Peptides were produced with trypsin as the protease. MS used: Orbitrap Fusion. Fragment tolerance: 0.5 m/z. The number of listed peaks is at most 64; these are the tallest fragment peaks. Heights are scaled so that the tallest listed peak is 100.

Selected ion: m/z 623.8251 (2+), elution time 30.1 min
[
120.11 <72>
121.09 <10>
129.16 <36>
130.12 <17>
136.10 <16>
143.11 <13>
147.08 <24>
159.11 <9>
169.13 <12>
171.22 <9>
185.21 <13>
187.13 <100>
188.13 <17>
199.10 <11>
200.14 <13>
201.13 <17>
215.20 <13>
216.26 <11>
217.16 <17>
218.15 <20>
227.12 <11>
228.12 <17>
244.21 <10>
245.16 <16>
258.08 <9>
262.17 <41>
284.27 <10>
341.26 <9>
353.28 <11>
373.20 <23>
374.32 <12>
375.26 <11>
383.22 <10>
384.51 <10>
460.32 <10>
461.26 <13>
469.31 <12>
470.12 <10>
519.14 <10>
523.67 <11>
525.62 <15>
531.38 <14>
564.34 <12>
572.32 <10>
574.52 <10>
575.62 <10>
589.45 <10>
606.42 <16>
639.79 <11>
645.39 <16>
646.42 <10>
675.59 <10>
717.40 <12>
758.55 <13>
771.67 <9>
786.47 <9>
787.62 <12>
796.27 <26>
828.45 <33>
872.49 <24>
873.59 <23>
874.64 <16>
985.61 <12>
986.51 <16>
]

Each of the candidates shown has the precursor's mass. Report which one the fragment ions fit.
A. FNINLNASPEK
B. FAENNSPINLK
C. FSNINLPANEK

FNINLNASPEK, candidate A. Matched b and y fragment ions: 12 for A, 3 for B and 3 for C.

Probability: 99%
Fragment matches: 129.16: y1-H2O, 147.08: y1, 244.21: b2-H2O, 245.16: b2-NH3, 262.17: b2, 373.20: y3, 375.26: b3, 460.32: y4, 461.26: a4, 531.38: y5, 645.39: y6, 758.55: y7, 872.49: y8, 985.61: y9